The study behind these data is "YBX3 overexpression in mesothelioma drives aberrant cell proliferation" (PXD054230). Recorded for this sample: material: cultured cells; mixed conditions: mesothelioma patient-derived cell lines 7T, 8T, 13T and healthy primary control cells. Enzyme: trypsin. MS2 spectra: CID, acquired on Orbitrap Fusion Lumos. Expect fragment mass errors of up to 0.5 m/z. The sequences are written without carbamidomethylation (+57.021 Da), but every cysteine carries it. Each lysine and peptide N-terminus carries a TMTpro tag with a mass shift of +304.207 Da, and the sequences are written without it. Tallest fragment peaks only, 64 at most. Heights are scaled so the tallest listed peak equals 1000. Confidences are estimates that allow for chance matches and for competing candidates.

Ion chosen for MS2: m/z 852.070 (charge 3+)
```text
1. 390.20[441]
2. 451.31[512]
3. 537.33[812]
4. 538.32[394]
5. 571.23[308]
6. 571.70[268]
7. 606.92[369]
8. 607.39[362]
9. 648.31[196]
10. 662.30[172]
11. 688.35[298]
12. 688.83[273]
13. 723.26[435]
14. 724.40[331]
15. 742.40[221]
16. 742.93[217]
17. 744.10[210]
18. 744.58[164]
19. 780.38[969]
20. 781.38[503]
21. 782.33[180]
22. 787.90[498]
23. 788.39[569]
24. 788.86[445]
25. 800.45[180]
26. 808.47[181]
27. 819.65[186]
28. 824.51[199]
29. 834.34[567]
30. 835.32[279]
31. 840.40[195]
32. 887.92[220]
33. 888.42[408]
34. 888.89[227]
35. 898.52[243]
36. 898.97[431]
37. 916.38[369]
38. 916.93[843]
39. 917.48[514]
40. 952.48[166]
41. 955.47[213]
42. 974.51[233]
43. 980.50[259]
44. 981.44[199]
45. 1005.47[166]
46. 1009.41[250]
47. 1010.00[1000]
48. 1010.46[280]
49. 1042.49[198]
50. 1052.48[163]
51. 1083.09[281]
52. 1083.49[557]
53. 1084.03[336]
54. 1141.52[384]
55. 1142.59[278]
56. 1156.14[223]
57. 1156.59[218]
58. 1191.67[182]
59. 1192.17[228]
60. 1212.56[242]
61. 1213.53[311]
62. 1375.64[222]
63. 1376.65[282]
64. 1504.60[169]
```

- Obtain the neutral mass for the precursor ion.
  Taking the proton mass 1.00728 off the m/z and then multiplying by 3 gives 2553.188 Da.

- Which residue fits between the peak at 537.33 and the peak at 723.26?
  With a residue mass of 186.08, tryptophan (W) matches the gap of 185.93.

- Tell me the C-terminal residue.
  Arginine [R].

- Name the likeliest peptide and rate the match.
  DGCLYEVAYQAEAGWFSQR (confidence 99%)

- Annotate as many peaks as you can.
  * 390.20 = y3
* 537.33 = y4
* 688.35 = b9^2
* 723.26 = y5
* 780.38 = y6
* 781.38 = y6 iso1
* 787.90 = b11^2
* 888.42 = b13^2
* 916.93 = b14^2
* 980.50 = y8
* 981.44 = y8 iso1
* 1009.41 = b15^2
* 1042.49 = b6
* 1083.49 = b16^2
* 1141.52 = b7
* 1142.59 = b7 iso1
* 1212.56 = b8
* 1375.64 = b9